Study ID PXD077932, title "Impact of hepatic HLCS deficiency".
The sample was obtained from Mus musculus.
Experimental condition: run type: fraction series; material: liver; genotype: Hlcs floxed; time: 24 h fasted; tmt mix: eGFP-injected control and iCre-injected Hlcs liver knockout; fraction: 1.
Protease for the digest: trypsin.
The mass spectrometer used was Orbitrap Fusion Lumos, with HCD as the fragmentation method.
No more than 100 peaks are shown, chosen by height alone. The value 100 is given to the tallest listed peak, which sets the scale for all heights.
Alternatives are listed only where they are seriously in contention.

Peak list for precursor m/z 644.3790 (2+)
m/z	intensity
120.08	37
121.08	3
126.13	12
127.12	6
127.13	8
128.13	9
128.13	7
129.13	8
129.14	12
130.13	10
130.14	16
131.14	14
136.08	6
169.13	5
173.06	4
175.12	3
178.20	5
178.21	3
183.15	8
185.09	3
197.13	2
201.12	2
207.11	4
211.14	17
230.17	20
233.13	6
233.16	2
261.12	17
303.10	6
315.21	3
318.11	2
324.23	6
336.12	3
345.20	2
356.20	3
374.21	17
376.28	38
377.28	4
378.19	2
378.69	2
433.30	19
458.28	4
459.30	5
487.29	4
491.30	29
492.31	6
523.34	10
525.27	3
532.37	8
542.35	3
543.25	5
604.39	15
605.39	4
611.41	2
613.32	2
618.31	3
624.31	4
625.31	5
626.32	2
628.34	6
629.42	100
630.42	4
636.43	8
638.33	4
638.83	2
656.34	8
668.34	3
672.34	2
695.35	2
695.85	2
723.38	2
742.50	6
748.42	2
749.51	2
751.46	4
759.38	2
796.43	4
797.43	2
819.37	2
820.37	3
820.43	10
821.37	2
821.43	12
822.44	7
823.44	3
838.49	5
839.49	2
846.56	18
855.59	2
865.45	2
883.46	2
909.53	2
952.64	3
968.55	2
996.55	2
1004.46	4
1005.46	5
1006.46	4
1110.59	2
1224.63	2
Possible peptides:
1) DPQTPLIFK[TMT6plex] [0.99]
Modifications: a TMT 6/10/11-plex tag on K9; Elemental formula: C58[13C]4H99N12[15N]O16; Calculated mass: 1286.7437 Da; Precursor error: -0.2 ppm; Intensity explained: 33%; Bond coverage: 5 of 8; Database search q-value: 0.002; Source protein: Presequence protease, mitochondrial (Pitrm1, Q8K411); Position in protein: 191-199; Order not shown by the fragments: D1-T4
Marked peaks: 120.08 is immonium F, 121.08 is immonium F 13C, 126.13 is tag reporter, 127.12 is tag reporter, 127.13 is tag reporter, 128.13 is tag reporter, 128.13 is tag reporter, 129.13 is tag reporter, 129.14 is tag reporter, 130.13 is tag reporter, 130.14 is tag reporter, 131.14 is tag reporter, 185.09 is a2, 230.17 is tag ion, 376.28 is y1, 377.28 is y1 13C, 523.34 is y2, 636.43 is y3, 749.51 is y4, 846.56 is y5